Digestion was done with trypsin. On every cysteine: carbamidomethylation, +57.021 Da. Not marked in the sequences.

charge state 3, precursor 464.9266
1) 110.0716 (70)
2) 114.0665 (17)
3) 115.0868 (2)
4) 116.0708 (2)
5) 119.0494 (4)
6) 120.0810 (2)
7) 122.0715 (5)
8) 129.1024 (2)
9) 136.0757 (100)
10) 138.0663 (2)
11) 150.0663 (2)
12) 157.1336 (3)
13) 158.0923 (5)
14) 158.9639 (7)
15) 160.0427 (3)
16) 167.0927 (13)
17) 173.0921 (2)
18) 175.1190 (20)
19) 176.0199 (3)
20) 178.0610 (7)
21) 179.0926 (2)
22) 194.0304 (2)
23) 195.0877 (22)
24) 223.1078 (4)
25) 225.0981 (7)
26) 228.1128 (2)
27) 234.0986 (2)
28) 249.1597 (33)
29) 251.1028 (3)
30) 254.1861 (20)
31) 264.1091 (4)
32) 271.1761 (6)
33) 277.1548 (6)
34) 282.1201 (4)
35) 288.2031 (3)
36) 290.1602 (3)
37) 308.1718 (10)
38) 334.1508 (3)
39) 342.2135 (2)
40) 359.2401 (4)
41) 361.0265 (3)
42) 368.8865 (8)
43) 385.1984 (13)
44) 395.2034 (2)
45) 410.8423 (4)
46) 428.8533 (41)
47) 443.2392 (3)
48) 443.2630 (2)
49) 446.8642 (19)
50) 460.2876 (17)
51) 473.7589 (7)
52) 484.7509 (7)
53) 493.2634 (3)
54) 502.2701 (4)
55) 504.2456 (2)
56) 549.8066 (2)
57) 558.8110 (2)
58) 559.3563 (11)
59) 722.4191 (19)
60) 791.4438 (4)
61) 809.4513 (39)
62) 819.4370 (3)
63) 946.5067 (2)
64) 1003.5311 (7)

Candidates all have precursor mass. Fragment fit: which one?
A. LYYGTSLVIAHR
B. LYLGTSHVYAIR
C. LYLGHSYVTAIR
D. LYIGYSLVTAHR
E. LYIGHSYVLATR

Option C. Number of matched b and y ions: 3 for A, 9 for B, 13 for C, 7 for D and 11 for E.

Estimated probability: 0.99
Annotated peaks: 110.0716 -> immonium H, 136.0757 -> immonium Y, 158.0923 -> y1-NH3, 167.0927 -> GH-CO internal, 173.0921 -> TA internal, 175.1190 -> y1, 195.0877 -> GH internal, 223.1078 -> SY-CO internal, 225.0981 -> HS internal, 249.1597 -> a2, 251.1028 -> SY internal, 264.1091 -> GHS-H2O internal, 271.1761 -> y2-NH3, 277.1548 -> b2, 282.1201 -> GHS internal, 288.2031 -> y2, 308.1718 -> LGH internal, 342.2135 -> y3-NH3, 359.2401 -> y3, 395.2034 -> LGHS internal, 443.2630 -> y4-NH3, 460.2876 -> y4, 473.7589 -> y8(2+), 493.2634 -> y9-H2O(2+), 502.2701 -> y9(2+), 549.8066 -> y10-H2O(2+), 558.8110 -> y10(2+), 559.3563 -> y5, 722.4191 -> y6, 791.4438 -> y7-H2O, 809.4513 -> y7, 946.5067 -> y8, 1003.5311 -> y9